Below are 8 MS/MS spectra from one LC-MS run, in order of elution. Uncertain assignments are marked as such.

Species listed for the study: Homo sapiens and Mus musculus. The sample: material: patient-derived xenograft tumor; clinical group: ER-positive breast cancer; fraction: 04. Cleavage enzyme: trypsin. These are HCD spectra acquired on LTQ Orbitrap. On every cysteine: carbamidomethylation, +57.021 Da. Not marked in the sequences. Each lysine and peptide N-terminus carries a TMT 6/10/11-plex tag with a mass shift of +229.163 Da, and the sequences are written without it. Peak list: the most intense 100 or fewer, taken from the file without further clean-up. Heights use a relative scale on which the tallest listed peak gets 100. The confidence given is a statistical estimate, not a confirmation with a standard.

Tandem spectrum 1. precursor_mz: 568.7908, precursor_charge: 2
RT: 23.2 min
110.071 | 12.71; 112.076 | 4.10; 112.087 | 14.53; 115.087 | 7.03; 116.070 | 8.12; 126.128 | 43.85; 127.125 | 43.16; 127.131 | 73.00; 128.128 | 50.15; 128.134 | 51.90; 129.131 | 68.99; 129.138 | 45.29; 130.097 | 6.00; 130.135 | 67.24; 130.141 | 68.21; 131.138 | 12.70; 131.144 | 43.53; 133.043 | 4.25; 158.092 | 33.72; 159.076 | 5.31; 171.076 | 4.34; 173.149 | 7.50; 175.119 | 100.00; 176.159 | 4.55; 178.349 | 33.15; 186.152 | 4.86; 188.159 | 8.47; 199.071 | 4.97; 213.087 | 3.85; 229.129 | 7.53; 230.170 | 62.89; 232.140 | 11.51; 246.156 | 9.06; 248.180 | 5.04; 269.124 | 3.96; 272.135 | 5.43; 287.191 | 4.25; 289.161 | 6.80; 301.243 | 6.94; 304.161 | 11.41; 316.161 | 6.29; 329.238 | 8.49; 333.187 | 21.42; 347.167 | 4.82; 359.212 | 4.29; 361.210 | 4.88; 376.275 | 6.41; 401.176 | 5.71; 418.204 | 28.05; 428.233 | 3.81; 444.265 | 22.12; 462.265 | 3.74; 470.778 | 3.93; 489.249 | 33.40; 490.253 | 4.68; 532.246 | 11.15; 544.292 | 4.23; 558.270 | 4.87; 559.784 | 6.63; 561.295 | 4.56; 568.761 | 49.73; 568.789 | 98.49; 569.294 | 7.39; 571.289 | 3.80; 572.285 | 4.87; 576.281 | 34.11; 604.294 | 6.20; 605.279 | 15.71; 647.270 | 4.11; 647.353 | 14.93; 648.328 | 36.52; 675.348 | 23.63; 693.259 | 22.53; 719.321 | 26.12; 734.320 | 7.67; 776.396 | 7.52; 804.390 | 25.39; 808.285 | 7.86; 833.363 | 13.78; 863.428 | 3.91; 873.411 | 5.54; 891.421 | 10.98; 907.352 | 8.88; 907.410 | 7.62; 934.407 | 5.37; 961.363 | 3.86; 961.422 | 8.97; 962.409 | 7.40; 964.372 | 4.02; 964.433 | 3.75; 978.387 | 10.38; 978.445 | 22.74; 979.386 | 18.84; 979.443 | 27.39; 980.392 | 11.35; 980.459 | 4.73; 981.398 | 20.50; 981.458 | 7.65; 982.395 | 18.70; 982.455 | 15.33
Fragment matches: 112.087 imm. R-NH3, 126.128 reporter, 127.125 reporter, 127.131 reporter, 128.128 reporter, 128.134 reporter, 129.131 reporter, 129.138 reporter, 130.135 reporter, 130.141 reporter, 131.138 reporter, 131.144 reporter, 158.092 y1-NH3, 175.119 y1, 229.129 y2-NH3, 230.170 whole tag, 246.156 y2, 287.191 b1, 316.161 y3-NH3, 333.187 y3, 489.249 b3, 490.253 b3 iso1, 558.270 b4-H2O, 559.784 precursor-H2O++, 561.295 y5, 568.789 precursor++, 569.294 precursor++ iso1, 576.281 b4, 647.353 a5, 648.328 y6, 675.348 b5, 776.396 a6, 804.390 b6, 833.363 y8-NH3, 863.428 a7, 873.411 b7-H2O, 891.421 b7
Assignment: GSDSVESAR, very strong, 99%
Chemical formula: C42[13C]4H78N13[15N]O19
Mass error: -0.2 ppm
Matched intensity: 65%
Taxon: Homo sapiens
Termini: one end was not made by the enzyme

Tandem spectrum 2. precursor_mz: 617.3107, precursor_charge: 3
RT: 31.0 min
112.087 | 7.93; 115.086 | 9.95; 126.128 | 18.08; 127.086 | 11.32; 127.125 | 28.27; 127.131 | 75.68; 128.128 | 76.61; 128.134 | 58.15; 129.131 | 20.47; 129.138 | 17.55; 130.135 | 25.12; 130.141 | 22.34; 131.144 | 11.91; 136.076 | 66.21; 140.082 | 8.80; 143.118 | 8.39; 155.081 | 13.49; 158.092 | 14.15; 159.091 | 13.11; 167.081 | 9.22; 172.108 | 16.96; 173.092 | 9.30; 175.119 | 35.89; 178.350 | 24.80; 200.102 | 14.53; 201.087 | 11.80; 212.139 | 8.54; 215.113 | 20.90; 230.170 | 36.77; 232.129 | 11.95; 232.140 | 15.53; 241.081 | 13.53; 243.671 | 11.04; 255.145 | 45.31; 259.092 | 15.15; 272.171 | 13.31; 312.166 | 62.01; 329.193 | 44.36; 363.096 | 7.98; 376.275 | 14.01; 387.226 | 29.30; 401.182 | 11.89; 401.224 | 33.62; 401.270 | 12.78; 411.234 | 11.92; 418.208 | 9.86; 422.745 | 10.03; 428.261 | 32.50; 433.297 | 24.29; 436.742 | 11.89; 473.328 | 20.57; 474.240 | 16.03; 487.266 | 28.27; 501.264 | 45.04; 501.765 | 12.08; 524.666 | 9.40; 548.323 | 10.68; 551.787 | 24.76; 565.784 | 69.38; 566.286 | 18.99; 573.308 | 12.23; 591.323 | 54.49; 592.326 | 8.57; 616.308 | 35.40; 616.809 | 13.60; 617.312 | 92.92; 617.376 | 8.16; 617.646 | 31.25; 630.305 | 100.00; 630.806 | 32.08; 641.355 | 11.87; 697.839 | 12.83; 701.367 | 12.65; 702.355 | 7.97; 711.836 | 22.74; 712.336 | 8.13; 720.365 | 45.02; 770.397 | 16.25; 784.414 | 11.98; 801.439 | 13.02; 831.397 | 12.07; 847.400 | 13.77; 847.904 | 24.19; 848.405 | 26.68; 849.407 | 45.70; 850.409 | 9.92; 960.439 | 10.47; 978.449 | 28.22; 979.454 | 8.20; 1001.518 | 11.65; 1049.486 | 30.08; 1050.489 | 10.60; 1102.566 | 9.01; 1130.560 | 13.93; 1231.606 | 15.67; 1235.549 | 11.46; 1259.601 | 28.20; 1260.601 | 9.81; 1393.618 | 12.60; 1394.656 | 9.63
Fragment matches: 112.087 imm. R-NH3, 126.128 reporter, 127.086 int(GP-CO), 127.125 reporter, 127.131 reporter, 128.128 reporter, 128.134 reporter, 129.131 reporter, 129.138 reporter, 130.135 reporter, 130.141 reporter, 131.144 reporter, 136.076 imm. Y, 155.081 int(GP), 158.092 y1-NH3, 173.092 int(EA-CO), 175.119 y1, 201.087 int(EA), 230.170 whole tag, 241.081 int(EE-H2O), 255.145 y2-NH3, 259.092 int(EE), 272.171 y2, 312.166 y3-NH3, 329.193 y3, 401.224 b6++, 411.234 y4-NH3, 428.261 y4, 436.742 b7++, 501.264 b8++, 501.765 b8++ iso1, 565.784 b9++, 566.286 b9++ iso1, 591.323 y5, 592.326 y5 iso1, 617.312 precursor+++, 617.646 precursor+++ iso1, 630.305 b10++, 630.806 b10++ iso1, 702.355 y6-H2O, 711.836 b11++, 712.336 b11++ iso1, 720.365 y6, 784.414 b6-NH3, 801.439 b6, 831.397 y7-H2O, 849.407 y7, 850.409 y7 iso1, 960.439 y8-H2O, 978.449 y8, 979.454 y8 iso1, 1001.518 b8, 1049.486 y9, 1050.489 y9 iso1, 1102.566 a9, 1130.560 b9, 1231.606 a10, 1235.549 y11, 1259.601 b10, 1260.601 b10 iso1, 1393.618 y13
Assignment: GR[Methyl]GTGEAEEEYVGPR, strong, 90%
Chemical formula: C75[13C]4H125N22[15N]O28
Mass error: -3.6 ppm
Matched intensity: 74%
Taxon: Homo sapiens

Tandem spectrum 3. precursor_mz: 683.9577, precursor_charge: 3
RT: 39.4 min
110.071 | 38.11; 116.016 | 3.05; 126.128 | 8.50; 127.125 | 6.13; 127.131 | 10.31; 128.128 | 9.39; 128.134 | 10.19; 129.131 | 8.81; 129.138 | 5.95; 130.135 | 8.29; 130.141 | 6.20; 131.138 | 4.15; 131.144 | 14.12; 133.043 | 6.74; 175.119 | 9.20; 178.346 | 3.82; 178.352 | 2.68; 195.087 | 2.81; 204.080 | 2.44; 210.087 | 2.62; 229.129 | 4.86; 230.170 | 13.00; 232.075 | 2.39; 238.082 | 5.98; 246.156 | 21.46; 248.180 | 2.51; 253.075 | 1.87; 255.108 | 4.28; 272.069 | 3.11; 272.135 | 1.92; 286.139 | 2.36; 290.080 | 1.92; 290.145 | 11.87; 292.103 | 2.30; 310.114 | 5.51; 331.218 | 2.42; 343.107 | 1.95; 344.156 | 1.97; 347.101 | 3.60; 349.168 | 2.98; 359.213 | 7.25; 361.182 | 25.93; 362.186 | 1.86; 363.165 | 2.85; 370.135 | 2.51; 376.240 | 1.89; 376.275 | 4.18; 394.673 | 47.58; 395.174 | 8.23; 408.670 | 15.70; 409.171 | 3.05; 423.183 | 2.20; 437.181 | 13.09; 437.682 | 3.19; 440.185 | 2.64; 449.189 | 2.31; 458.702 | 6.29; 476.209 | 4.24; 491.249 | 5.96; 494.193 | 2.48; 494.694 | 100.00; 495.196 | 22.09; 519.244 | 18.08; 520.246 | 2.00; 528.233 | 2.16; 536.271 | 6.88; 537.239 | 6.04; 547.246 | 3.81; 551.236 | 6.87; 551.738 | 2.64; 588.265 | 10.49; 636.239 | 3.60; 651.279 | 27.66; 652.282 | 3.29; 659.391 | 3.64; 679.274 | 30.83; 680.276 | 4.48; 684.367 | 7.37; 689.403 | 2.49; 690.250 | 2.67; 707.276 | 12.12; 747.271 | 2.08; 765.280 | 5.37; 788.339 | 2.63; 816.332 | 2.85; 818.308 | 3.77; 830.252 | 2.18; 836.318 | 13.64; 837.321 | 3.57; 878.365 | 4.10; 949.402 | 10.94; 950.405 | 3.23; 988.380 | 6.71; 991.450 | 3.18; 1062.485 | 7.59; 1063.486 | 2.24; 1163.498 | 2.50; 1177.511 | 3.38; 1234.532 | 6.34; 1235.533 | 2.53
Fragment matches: 110.071 imm. H, 126.128 reporter, 127.125 reporter, 127.131 reporter, 128.128 reporter, 128.134 reporter, 129.131 reporter, 129.138 reporter, 130.135 reporter, 130.141 reporter, 131.138 reporter, 131.144 reporter, 133.043 imm. C(cam), 195.087 int(HG), 204.080 int(CA-CO), 229.129 y2-NH3, 230.170 whole tag, 232.075 int(CA), 246.156 y2, 272.069 int(EC-H2O), 272.135 int(DR), 286.139 int(GDL), 290.080 int(EC), 310.114 int(HGD), 331.218 a1, 344.156 y3-NH3, 347.101 int(CAD), 359.213 b1, 361.182 y3, 362.186 y3 iso1, 408.670 b4++, 409.171 b4++ iso1, 437.181 b5++, 437.682 b5++ iso1, 476.209 y4, 491.249 a2, 494.694 b6++, 495.196 b6++ iso1, 519.244 b2, 520.246 b2 iso1, 547.246 y5, 551.236 b7++, 551.738 b7++ iso1, 651.279 a3, 652.282 a3 iso1, 679.274 b3, 680.276 b3 iso1, 690.250 y6-NH3, 707.276 y6, 788.339 a4, 816.332 b4, 818.308 y7-H2O, 836.318 y7, 837.321 y7 iso1, 949.402 y8, 950.405 y8 iso1, 988.380 b6, 1062.485 y9, 1063.486 y9 iso1, 1177.511 y10, 1234.532 y11, 1235.533 y11 iso1
Assignment: ECCHGDLLECADDRA, very strong, 99%
Chemical formula: C77[13C]4H129N24[15N]O31S3
Mass error: -2.0 ppm
Matched intensity: 75%
Termini: one end was not made by the enzyme

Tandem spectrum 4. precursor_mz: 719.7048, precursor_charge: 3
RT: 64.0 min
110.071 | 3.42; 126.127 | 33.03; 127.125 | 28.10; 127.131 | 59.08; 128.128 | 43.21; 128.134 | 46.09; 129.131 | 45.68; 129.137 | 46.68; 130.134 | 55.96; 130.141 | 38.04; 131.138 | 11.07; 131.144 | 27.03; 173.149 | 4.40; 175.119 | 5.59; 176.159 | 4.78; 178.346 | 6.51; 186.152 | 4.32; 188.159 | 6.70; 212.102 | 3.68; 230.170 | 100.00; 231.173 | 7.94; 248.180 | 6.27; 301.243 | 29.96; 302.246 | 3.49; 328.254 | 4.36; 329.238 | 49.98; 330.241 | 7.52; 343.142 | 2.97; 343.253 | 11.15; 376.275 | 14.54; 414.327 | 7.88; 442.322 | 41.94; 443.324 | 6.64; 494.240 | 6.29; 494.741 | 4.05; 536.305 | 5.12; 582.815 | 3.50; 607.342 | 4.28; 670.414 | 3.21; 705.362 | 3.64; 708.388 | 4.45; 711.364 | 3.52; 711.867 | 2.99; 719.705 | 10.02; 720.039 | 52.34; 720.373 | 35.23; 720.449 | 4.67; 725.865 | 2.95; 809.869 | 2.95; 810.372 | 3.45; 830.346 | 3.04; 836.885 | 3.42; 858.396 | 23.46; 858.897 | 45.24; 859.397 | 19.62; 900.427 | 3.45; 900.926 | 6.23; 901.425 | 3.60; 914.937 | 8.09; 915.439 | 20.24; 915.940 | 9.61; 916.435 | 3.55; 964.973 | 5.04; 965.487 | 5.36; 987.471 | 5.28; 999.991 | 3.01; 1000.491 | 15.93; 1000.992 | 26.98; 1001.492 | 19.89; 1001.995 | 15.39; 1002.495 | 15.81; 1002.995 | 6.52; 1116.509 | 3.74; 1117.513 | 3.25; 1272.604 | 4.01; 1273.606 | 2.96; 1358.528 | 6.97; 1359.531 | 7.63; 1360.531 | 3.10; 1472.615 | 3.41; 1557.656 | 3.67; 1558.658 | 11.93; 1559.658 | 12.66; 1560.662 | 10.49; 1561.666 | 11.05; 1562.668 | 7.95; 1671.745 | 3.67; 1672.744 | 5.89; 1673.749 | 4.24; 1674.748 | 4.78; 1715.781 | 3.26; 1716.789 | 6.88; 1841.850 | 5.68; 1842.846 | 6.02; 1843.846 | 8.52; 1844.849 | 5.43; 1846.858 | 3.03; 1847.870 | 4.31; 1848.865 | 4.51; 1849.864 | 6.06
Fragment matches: 126.127 reporter, 127.125 reporter, 127.131 reporter, 128.128 reporter, 128.134 reporter, 129.131 reporter, 129.137 reporter, 130.134 reporter, 130.141 reporter, 131.138 reporter, 131.144 reporter, 230.170 whole tag, 231.173 whole tag iso1, 301.243 a1, 302.246 a1 iso1, 329.238 b1, 330.241 b1 iso1, 343.142 int(PMN), 376.275 y1, 414.327 a2, 442.322 b2, 443.324 b2 iso1, 536.305 y2, 607.342 y3, 670.414 b4, 708.388 y4, 719.705 precursor+++, 809.869 y13++, 810.372 y13++ iso1, 858.396 y14++, 858.897 y14++ iso1, 859.397 y14++ iso2, 914.937 y15++, 965.487 y7, 1116.509 y8, 1117.513 y8 iso1, 1272.604 y10, 1273.606 y10 iso1, 1715.781 y14
Assignment: VLPMNTGVEAGETACK with a sodium ion in place of a proton (+21.982 Da); the site is not settled, strong, 90%

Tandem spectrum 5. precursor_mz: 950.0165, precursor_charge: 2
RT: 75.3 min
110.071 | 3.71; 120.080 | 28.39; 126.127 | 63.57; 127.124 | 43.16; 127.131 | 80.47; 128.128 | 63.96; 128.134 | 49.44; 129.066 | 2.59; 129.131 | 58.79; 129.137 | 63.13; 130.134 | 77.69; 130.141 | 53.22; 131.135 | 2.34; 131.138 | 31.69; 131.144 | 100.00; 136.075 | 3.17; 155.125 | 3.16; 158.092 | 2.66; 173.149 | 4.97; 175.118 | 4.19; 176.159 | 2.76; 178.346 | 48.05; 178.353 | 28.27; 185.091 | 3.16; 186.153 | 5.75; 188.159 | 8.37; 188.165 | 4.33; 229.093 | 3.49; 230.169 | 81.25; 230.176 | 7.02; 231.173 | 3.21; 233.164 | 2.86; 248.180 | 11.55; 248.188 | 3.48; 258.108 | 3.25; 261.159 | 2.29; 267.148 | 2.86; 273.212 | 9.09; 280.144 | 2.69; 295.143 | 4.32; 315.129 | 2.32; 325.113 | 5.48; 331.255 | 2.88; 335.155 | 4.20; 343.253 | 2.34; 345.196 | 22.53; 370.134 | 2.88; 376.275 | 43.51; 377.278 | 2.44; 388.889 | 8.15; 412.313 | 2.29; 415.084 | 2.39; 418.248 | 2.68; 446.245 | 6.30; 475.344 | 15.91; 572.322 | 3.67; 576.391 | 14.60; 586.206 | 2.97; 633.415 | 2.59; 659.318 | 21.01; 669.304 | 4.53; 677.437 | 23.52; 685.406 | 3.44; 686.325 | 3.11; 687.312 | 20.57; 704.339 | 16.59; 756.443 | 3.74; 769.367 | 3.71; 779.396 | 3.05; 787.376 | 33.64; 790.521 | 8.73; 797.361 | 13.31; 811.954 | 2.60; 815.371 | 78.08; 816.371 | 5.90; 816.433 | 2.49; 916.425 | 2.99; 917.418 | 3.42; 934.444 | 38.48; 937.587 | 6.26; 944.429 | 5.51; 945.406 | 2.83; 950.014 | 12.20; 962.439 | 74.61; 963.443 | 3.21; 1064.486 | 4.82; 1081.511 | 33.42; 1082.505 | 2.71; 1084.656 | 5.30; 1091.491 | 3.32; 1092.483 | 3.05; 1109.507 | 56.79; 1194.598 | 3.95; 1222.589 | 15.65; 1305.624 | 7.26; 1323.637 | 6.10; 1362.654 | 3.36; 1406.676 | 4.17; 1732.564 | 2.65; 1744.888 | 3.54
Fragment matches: 120.080 imm. F, 126.127 reporter, 127.124 reporter, 127.131 reporter, 128.128 reporter, 128.134 reporter, 129.131 reporter, 129.137 reporter, 130.134 reporter, 130.141 reporter, 131.135 reporter, 131.138 reporter, 131.144 reporter, 230.169 whole tag, 231.173 whole tag iso1, 233.164 int(FI-CO), 261.159 int(FI), 267.148 int(FF-CO), 295.143 int(FF), 345.196 b1, 370.134 int(N[Ammonia-loss]GSQ), 376.275 y1, 377.278 y1 iso1, 418.248 a2, 446.245 b2, 475.344 y2, 576.391 y3, 659.318 a5, 669.304 b5-H2O, 677.437 y4, 687.312 b5, 787.376 a6, 790.521 y5, 797.361 b6-H2O, 815.371 b6, 816.371 b6 iso1, 934.444 a7, 937.587 y6, 944.429 b7-H2O, 945.406 b7-NH3, 950.014 precursor++, 962.439 b7, 963.443 b7 iso1, 1081.511 a8, 1082.505 a8 iso1, 1084.656 y7, 1091.491 b8-H2O, 1109.507 b8, 1194.598 a9, 1222.589 b9, 1305.624 b10-H2O, 1323.637 b10, 1406.676 b11-H2O
Assignment: DTN[Ammonia-loss]GSQFFITTVK, weak, 40%; or DTNGSQ[Ammonia-loss]FFITTVK, very weak, 30%
Too few site-determining ions to place the modification firmly.

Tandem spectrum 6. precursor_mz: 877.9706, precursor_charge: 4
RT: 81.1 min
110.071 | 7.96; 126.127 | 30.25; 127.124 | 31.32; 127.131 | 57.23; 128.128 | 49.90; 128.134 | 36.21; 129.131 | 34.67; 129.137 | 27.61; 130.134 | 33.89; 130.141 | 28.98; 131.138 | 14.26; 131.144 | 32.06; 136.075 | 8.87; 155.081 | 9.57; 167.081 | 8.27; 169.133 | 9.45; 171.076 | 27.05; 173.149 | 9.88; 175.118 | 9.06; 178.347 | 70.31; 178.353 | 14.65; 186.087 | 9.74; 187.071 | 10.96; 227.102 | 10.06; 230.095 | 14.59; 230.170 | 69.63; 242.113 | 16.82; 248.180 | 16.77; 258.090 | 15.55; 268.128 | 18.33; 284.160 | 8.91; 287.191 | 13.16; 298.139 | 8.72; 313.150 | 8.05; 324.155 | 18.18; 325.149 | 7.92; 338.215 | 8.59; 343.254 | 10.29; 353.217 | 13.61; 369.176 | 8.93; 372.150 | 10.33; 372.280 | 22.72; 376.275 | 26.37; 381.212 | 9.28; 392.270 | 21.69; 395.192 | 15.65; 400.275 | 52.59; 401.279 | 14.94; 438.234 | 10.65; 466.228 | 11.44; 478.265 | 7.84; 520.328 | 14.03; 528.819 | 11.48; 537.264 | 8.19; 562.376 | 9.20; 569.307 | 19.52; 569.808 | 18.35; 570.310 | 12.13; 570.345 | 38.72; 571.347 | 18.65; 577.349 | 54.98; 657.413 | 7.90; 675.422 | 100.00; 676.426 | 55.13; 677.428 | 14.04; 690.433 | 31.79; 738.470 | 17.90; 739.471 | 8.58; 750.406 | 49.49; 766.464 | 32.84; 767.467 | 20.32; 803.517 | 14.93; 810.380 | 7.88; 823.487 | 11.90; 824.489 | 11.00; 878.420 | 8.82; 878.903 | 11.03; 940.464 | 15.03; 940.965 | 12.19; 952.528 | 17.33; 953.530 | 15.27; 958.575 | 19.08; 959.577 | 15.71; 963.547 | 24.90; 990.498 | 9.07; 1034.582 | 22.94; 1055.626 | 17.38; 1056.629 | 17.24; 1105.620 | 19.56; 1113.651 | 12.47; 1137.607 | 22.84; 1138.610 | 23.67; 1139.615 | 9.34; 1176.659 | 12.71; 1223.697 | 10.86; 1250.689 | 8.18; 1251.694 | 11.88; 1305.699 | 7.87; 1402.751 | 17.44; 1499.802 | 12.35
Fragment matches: no ion series assigned
Assignment: no reliable match

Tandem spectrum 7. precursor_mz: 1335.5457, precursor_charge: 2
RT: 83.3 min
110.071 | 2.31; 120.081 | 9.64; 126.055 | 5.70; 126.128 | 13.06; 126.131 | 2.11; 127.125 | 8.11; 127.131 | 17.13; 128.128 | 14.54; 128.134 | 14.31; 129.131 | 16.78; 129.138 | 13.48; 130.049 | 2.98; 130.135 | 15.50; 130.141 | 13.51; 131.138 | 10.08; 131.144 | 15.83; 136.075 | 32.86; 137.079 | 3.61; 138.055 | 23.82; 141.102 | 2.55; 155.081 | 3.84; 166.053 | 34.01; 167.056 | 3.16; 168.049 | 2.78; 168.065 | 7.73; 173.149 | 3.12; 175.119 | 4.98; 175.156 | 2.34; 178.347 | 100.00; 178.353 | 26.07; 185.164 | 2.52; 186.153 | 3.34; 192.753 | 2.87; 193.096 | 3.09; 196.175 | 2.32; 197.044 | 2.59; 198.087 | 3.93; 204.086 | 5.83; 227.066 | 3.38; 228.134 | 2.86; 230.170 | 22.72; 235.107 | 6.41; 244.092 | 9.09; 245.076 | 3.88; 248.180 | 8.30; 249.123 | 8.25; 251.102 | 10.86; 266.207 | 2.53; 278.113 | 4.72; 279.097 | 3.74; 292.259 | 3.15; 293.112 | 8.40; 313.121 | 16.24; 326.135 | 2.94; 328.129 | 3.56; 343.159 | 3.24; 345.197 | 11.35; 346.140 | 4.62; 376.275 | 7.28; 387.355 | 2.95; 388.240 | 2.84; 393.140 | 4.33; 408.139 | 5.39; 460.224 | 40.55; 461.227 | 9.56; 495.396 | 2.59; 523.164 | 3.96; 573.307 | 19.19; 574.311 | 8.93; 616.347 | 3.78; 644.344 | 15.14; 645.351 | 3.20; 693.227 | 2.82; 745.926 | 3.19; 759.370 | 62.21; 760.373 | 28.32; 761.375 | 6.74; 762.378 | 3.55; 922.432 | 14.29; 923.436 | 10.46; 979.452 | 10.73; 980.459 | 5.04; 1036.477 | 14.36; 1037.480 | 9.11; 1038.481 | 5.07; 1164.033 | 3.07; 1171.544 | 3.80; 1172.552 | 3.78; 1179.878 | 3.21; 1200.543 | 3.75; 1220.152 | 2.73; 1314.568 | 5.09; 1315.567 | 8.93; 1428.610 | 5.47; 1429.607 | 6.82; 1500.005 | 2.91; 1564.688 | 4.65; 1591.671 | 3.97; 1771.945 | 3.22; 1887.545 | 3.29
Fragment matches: 120.081 imm. F, 126.128 reporter, 126.131 reporter, 127.125 reporter, 127.131 reporter, 128.128 reporter, 128.134 reporter, 129.131 reporter, 129.138 reporter, 130.135 reporter, 130.141 reporter, 131.138 reporter, 131.144 reporter, 136.075 imm. Y, 137.079 imm. Y iso1, 166.053 y1, 167.056 y1 iso1, 230.170 whole tag, 244.092 int(EGG), 249.123 y2-CH4SO, 278.113 int(YGG), 313.121 y2, 343.159 int(VQD), 345.197 b1, 393.140 int(DYGG), 408.139 int(DYE), 460.224 b2, 461.227 b2 iso1, 523.164 int(DYED), 573.307 b3, 574.311 b3 iso1, 616.347 a4, 644.344 b4, 645.351 b4 iso1, 759.370 b5, 760.373 b5 iso1, 761.375 b5 iso2, 762.378 b5 iso3, 922.432 b6, 923.436 b6 iso1, 979.452 b7, 980.459 b7 iso1, 1036.477 b8, 1037.480 b8 iso1, 1038.481 b8 iso2
Assignment: DDLADYGGYEGGYVQDYEDFM[Oxidation] with an M+3 precursor, moderate, 65%; or DDLADYGGYEGGYVQ[Deamidated]DYEDFM[Oxidation] with an M+2 precursor, very weak, 30%
The extra dalton could be deamidation or an isotope peak.

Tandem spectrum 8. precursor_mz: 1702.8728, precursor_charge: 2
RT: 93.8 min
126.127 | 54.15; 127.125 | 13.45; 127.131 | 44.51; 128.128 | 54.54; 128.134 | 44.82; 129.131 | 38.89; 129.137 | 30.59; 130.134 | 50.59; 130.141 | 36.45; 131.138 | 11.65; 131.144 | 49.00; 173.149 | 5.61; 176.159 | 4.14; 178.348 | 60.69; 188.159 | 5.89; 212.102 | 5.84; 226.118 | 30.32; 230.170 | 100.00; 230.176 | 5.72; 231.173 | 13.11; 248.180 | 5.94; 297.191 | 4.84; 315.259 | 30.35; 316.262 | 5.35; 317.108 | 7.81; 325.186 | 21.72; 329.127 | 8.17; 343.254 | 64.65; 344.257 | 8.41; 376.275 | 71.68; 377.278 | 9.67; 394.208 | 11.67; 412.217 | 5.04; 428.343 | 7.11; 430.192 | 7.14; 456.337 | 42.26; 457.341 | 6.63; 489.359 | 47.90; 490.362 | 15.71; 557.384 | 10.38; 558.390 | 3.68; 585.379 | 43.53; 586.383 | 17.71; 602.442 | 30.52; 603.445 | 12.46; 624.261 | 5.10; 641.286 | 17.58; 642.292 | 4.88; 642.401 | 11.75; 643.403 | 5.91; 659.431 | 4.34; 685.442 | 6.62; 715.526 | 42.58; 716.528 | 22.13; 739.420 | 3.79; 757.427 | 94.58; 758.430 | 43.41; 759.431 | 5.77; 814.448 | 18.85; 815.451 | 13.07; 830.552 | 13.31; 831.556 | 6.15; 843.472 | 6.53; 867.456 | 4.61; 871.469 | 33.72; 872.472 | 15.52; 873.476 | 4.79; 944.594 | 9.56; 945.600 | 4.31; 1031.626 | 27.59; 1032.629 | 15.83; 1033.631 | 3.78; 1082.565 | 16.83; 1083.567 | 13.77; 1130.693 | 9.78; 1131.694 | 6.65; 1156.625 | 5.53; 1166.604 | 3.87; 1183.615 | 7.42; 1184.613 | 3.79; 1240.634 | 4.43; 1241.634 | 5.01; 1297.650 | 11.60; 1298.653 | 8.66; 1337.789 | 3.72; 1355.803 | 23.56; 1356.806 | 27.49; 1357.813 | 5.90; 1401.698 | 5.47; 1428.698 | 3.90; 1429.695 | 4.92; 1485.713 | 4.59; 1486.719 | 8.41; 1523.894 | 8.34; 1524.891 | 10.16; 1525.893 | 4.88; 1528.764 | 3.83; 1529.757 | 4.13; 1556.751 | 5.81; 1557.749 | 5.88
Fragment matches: 126.127 reporter, 127.125 reporter, 127.131 reporter, 128.128 reporter, 128.134 reporter, 129.131 reporter, 129.137 reporter, 130.134 reporter, 130.141 reporter, 131.138 reporter, 131.144 reporter, 212.102 int(PN), 226.118 int(PQ), 230.170 whole tag, 231.173 whole tag iso1, 315.259 a1, 316.262 a1 iso1, 317.108 int(SND), 325.186 int(PQV), 329.127 int(CPA), 343.254 b1, 344.257 b1 iso1, 376.275 y1, 377.278 y1 iso1, 394.208 int(PAPQ), 412.217 int(PQVS), 428.343 a2, 430.192 int(SNDL), 456.337 b2, 457.341 b2 iso1, 489.359 y2, 490.362 y2 iso1, 557.384 a3, 558.390 a3 iso1, 585.379 b3, 586.383 b3 iso1, 602.442 y3, 603.445 y3 iso1, 641.286 int(PQVSND), 642.292 int(PQVSND) iso1, 642.401 b4, 643.403 b4 iso1, 715.526 y4, 716.528 y4 iso1, 739.420 b5-H2O, 757.427 b5, 758.430 b5 iso1, 759.431 b5 iso2, 814.448 b6, 815.451 b6 iso1, 830.552 y5, 831.556 y5 iso1, 843.472 a7, 871.469 b7, 872.472 b7 iso1, 873.476 b7 iso2, 944.594 y6, 945.600 y6 iso1, 1031.626 y7, 1032.629 y7 iso1, 1033.631 y7 iso2, 1082.565 b9, 1083.567 b9 iso1, 1130.693 y8, 1131.694 y8 iso1, 1183.615 b10, 1184.613 b10 iso1, 1240.634 b11, 1241.634 b11 iso1, 1297.650 b12, 1298.653 b12 iso1, 1337.789 y10-H2O, 1355.803 y10, 1356.806 y10 iso1, 1357.813 y10 iso2, 1428.698 b13, 1429.695 b13 iso1, 1485.713 b14, 1486.719 b14 iso1, 1523.894 y12, 1524.891 y12 iso1, 1525.893 y12 iso2, 1528.764 a15, 1529.757 a15 iso1, 1556.751 b15, 1557.749 b15 iso1
Assignment: LLEGDGGPNTGGMGAYCPAPQVSNDLLLK with an M+2 precursor, very strong, 99%
Chemical formula: C142[13C]8H242N36[15N]2O47S2
Matched intensity: 93%
Taxon: Homo sapiens